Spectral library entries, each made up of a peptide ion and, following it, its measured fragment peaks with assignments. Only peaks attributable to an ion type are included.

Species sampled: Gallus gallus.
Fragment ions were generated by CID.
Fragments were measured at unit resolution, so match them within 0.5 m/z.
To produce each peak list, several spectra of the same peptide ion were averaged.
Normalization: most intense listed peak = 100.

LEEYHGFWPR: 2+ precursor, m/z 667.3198
215.2 7 a(2)
243.1 15 b(2)
255.2 13 y(2)-NH3
272.2 33 y(2)
372.2 14 b(3)
400.5 30 y(6)++
441.3 7 y(3)-NH3
458.3 48 y(3)
459.4 10 y(3) isotope
482.0 24 y(7)++
546.5 69 y(8)++
605.4 22 y(4)
606.4 7 y(4) isotope
611.1 28 y(9)++
644.3 26 a(5) or y(5)-H2O
658.6 63 prec-H2O++
662.4 23 y(5)
729.4 13 b(6)
799.4 100 y(6)
800.5 43 y(6) isotope
876.4 35 b(7)
877.4 14 b(7) isotope
962.5 43 y(7)
963.5 22 y(7) isotope
1062.4 42 b(8)
1063.4 22 b(8) isotope
1091.5 31 y(8)
1092.5 17 y(8) isotope
Est. probability: 0.99

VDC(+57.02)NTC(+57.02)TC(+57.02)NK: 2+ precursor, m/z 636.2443
261.2 5 y(2)
375.2 10 b(3)
421.2 17 y(3)
489.2 7 b(4)
520.5 54 y(8)-H2O++
522.3 25 y(4)
523.3 6 y(4) isotope
529.4 100 y(8)++
572.3 13 b(5)-H2O
573.3 14 b(5)-NH3
586.9 21 y(9)++
590.2 12 b(5)
627.5 89 prec-H2O++
682.3 30 y(5)
683.3 8 y(5) isotope
732.2 6 b(6)-H2O
733.3 7 b(6)-NH3
750.2 6 b(6)
783.3 25 y(6)
784.4 8 y(6) isotope
833.2 5 b(7)-H2O
834.4 6 b(7)-NH3
897.3 24 y(7)
898.4 10 y(7) isotope
1057.4 12 y(8)
1058.4 5 y(8) isotope
Est. probability: 0.99

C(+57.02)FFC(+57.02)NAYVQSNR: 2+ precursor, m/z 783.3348
280.1 9 a(2)
308.1 12 b(2)
376.3 36 y(3)
455.2 29 b(3)
486.3 11 y(4)-H2O
504.3 93 y(4)
505.3 14 y(4) isotope
603.4 71 y(5)
604.4 14 y(5) isotope
629.8 11 y(10)++
729.2 9 b(5)
766.4 100 y(6)
767.4 19 y(6) isotope
774.6 27 prec-H2O++
837.4 24 y(7)
951.5 32 y(8)
952.5 10 y(8) isotope
1062.3 27 b(8)
1063.3 12 b(8) isotope
1111.5 41 y(9)
1112.5 16 y(9) isotope
1258.5 39 y(10)
Est. probability: 0.99

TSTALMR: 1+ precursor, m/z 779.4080
761.4 100 prec-H2O
Est. probability: 0.99

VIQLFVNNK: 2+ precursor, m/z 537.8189
185.1 11 a(2)
213.0 20 b(2)
261.2 8 y(2)
341.2 35 b(3)
375.2 67 y(3)
376.3 6 y(3) isotope
426.3 5 a(4)
431.9 73 y(7)++
454.2 35 b(4)
457.2 6 y(4)-NH3
474.3 54 y(4)
475.4 5 y(4) isotope
488.3 8 y(8)++
573.3 4 a(5)
601.3 42 b(5)
602.4 6 b(5) isotope
604.3 5 y(5)-NH3
621.3 84 y(5)
622.4 13 y(5) isotope
700.3 66 b(6)
701.4 12 b(6) isotope
734.4 73 y(6)
735.5 14 y(6) isotope
814.3 8 b(7)
845.4 9 y(7)-NH3
862.4 100 y(7)
863.4 22 y(7) isotope
Est. probability: 0.99